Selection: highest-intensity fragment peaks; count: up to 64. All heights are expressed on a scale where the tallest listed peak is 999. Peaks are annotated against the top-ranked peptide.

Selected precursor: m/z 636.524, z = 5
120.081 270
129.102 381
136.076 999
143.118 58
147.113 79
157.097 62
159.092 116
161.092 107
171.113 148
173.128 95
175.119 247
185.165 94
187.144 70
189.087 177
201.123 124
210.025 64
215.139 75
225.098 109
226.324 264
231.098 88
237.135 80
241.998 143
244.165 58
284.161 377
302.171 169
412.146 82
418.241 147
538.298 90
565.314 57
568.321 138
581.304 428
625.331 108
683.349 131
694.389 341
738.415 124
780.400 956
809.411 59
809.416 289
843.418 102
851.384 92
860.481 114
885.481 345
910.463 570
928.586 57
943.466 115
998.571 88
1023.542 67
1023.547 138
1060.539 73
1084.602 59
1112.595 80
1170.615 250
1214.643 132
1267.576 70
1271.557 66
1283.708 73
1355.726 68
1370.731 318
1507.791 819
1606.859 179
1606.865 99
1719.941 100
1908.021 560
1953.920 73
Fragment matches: 129.102 -> y1-H2O, 136.076 -> imm. Y, 143.118 -> a2, 147.113 -> y1, 159.092 -> imm. W, 171.113 -> b2, 201.123 -> y2-NH3, 568.321 -> y5, 683.349 -> y6, 780.400 -> y7, 943.466 -> y8, 1084.602 -> a11, 1112.595 -> b11, 1953.920 -> y17
Possible sequences:
  LGVTADDVKNVIIWGNHSSTQYPDVNHAK (prob. 90%)
Chemical formula: C140H216N40O45; Theoretical neutral mass: 3177.5843 Da; Bonds covered: 8 of 28; Species: Rattus norvegicus; Observed mass: 3177.584 Da
Another precursor seems to contribute: STLVHSLFLTDLYKDR/3 at m/z 636.68, with 175.119 -> y1, 189.087 -> b2, 302.171 -> b3, 418.241 -> y3, 538.298 -> b5, 581.304 -> y4, 625.331 -> b6, 694.389 -> y5, 738.415 -> b7, 809.416 -> y6, 885.481 -> b8, 910.463 -> y7, 998.571 -> b9, 1023.547 -> y8, 1170.615 -> y9, 1214.643 -> b11, 1370.731 -> y11, 1507.791 -> y12, 1606.859 -> y13, 1719.941 -> y14

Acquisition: The origin of the sample is Rattus norvegicus. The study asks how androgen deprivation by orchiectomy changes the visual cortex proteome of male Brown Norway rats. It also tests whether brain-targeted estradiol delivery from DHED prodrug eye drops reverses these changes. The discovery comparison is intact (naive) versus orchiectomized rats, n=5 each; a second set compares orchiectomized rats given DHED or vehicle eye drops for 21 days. Protease for the digest: trypsin. MS instrument: Orbitrap Exploris 480.